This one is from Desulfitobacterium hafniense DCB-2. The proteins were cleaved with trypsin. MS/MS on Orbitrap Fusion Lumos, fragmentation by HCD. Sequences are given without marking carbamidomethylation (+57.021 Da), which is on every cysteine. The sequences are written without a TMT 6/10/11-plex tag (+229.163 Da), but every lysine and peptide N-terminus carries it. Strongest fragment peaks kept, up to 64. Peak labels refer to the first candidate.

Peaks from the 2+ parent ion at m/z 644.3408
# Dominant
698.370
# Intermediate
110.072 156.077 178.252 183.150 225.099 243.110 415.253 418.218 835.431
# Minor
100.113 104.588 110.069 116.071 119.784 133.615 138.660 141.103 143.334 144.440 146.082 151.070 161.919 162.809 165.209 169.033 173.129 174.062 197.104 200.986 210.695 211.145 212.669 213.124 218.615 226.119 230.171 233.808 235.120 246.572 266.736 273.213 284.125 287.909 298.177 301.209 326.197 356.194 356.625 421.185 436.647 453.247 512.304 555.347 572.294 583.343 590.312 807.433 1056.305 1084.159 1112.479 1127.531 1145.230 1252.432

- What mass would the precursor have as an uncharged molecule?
  Neutral mass = 2 × (m/z − 1.00728) = 1286.667 Da.

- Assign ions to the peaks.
  156.077: y1 +H, 243.110: y2 +S, 356.194: y3 +L, 453.247: y4 +P, 590.312: y5 +H, 301.209: b1 +A, 415.253: b2 +N, 512.304: b3 +P, 583.343: b4 +A, 698.370: b5 +D, 835.431: b6 +H, 418.218: b6^2, 225.099: y2-18, 572.294: y5-18, 273.213: a1, 555.347: a4, 807.433: a6, 183.150: int(PL-28), 211.145: int(PL), 235.120: int(HP), 284.125: int(PAD), 298.177: int(PLS), 421.185: int(PADH), 110.072: immonium H, 230.171: tag ion

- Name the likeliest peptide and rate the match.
  ANPADHPLSH
Assignment confidence: 99%

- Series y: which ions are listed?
  y1, y2, y3, y4 and y5.

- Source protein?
  Ni/Fe-hydrogenase, b-type cytochrome subunit (Dhaf_2741, B8FWF5), residues 2 to 11.

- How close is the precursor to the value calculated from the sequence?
  The mass error is +7.8 ppm, as the calculated m/z is 644.3358.

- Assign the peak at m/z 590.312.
  You are looking at y5 at m/z 590.312, which corresponds to the last 5 residues (HPLSH), charge 1+.